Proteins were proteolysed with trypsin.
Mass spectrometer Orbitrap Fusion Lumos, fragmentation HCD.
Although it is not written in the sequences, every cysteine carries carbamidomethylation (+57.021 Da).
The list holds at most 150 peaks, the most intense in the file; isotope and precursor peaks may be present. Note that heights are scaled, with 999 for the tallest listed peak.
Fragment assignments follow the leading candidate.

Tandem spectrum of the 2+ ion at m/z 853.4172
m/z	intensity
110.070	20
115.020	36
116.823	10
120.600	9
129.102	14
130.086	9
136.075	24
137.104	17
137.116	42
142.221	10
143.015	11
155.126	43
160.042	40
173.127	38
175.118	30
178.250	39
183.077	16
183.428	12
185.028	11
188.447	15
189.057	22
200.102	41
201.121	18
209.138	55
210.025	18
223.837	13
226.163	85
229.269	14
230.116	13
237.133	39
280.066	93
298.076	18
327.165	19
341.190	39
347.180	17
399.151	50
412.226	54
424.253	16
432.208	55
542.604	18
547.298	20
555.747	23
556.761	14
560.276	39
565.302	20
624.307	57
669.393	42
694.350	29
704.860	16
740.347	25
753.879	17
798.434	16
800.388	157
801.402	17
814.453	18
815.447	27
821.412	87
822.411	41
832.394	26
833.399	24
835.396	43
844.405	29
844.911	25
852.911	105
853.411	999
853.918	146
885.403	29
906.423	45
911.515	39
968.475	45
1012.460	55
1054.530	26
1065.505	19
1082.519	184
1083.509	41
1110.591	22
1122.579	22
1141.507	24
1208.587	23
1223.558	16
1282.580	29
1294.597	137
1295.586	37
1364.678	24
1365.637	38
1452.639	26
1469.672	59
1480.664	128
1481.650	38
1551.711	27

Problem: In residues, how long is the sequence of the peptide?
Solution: 16 amino acid residues.

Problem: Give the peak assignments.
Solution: 137.116 y1-H2O+, 155.126 y1+, 209.138 y2-NH3+, 226.163 y2+, 341.190 y3+, 399.151 int(PDAD), 412.226 y4+, 424.253 b4+, 624.307 y6+, 821.412 b8+, 822.411 b8+ isotope, 844.405 precursor-H2O++, 844.911 precursor-H2O++ isotope, 853.411 precursor++, 853.918 precursor++ isotope, 968.475 b9+, 1054.530 a10+, 1065.505 b10-NH3+, 1082.519 b10+, 1282.580 y12+, 1294.597 b12+, 1365.637 b13+, 1480.664 b14+, 1551.711 b15+

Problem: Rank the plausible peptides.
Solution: GTVR[Label:13C(6)15N(4)]PANDFNPDADAK[Label:13C(6)15N(2)]
ID confidence: 99%